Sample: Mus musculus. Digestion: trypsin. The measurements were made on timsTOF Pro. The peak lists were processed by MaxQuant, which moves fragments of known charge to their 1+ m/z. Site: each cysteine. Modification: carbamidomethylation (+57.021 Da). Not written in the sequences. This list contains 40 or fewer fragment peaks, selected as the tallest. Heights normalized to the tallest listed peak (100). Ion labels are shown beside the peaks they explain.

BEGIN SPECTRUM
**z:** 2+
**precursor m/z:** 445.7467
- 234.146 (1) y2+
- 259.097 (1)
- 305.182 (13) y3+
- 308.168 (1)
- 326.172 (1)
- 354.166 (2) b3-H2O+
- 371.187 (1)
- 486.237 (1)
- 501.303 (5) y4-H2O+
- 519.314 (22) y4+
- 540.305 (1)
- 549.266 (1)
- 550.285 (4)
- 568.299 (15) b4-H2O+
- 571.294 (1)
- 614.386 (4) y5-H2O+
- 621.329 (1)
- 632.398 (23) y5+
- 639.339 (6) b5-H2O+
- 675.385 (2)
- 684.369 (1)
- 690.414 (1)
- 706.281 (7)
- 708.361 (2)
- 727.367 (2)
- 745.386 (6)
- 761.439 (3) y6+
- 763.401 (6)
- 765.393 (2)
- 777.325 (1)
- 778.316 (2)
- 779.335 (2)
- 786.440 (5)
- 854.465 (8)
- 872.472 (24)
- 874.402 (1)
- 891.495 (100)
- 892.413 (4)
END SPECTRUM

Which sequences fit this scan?
  EEIK[hydroxyisobutyryl]ASK	high